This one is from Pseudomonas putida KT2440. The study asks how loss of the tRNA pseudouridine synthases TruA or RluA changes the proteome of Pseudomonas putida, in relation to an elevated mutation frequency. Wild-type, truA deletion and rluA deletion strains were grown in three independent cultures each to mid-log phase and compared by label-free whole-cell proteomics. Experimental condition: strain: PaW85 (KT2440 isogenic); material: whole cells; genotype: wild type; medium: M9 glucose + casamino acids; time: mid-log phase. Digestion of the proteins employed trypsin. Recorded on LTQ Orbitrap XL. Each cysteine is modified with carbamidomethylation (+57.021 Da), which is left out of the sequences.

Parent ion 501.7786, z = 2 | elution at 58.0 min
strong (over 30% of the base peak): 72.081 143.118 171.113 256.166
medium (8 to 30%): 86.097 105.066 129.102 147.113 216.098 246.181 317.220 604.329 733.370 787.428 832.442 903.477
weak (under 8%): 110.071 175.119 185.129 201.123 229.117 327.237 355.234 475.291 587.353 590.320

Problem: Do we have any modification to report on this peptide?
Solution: Nope.

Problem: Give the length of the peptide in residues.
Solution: 10 residues.

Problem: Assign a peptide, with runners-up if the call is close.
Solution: VAVEESGALK, probability 99%

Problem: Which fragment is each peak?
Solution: 72.081 imm V, 171.113 b2, 143.118 a2, 832.442 y8, 733.370 y7, 216.098 SGA internal, 86.097 imm L/I, 903.477 y9, 147.113 y1, 604.329 y6, 129.102 y1-H2O, 185.129 AL internal, 201.123 VE-CO internal, 475.291 y5, 229.117 VE internal